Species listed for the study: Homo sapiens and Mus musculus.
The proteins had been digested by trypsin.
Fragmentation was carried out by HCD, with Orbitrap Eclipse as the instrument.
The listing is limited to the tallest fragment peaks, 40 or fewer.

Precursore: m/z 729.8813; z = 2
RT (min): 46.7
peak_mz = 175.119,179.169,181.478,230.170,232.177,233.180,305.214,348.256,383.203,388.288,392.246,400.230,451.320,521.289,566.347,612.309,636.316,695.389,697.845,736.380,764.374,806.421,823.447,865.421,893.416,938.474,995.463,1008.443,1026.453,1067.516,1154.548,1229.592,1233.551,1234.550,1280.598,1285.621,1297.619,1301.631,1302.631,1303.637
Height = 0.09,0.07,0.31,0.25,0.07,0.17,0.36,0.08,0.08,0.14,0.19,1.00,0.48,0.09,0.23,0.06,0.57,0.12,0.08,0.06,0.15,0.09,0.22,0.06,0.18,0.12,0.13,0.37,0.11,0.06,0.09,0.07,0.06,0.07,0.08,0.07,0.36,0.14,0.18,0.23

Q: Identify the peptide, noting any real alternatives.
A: (+304.21)-SEDQEDK(+304.21)
Match confidence: 0.99
Alternative assignments: none

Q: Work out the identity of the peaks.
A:
y1 +K(+304.21)	451.320
y2 +D	566.347
y3 +E	695.389
y4 +Q	823.447
y5 +D	938.474
y6 +E	1067.516
b1 +(+304.21)-S	392.246
b2 +E	521.289
b3 +D	636.316
b4 +Q	764.374
b5 +E	893.416
b6 +D	1008.443
y4-NH3	806.421
a4	736.380
a5	865.421
intact tag	305.214

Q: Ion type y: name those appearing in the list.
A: y1, y2, y3, y4, y5 and y6.

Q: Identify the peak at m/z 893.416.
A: m/z 893.416 corresponds to b5, i.e. the first 5 residues (SEDQE), charge 1+.